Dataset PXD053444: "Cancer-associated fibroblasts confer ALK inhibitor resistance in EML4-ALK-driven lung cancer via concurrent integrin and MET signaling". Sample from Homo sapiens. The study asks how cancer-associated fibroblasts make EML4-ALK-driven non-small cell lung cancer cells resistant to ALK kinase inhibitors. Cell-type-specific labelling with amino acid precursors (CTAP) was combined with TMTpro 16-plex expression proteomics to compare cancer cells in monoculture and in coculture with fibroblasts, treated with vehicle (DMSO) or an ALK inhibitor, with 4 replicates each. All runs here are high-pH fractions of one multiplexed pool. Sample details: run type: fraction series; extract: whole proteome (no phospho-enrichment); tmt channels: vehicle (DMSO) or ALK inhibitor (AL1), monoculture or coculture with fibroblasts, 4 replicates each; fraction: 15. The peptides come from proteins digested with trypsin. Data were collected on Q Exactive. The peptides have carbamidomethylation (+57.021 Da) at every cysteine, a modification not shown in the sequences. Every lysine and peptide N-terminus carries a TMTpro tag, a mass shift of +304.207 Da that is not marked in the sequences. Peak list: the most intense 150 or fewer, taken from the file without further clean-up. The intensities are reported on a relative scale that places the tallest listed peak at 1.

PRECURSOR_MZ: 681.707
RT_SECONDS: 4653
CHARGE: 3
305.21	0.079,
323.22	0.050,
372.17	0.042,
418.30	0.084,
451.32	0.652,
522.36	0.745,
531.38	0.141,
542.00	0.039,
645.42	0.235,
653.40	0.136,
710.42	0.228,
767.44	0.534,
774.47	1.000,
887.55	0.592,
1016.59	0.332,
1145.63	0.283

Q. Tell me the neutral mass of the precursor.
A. Evaluating 3 × (m/z − 1.00728) gives 2042.099 Da.

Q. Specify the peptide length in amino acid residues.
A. The peptide is 13 residues long.

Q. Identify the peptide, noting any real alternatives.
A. LINEIEEMGGMAK
Probability correct: 0.99

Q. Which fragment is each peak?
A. intact tag at 305.21, EIE internal at 372.17, b1 at 418.30, y1 at 451.32, y2 at 522.36, b2 at 531.38, b3 at 645.42, y3 at 653.40, y4 at 710.42, y5 at 767.44, b4 at 774.47, b5 at 887.55, b6 at 1016.59, b7 at 1145.63

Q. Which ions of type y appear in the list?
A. y1, y2, y3, y4 and y5.

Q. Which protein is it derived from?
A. Methylmalonyl-CoA mutase, mitochondrial (MMUT, P22033), residues 445 to 457.

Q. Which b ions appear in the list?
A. b1, b2, b3, b4, b5, b6 and b7.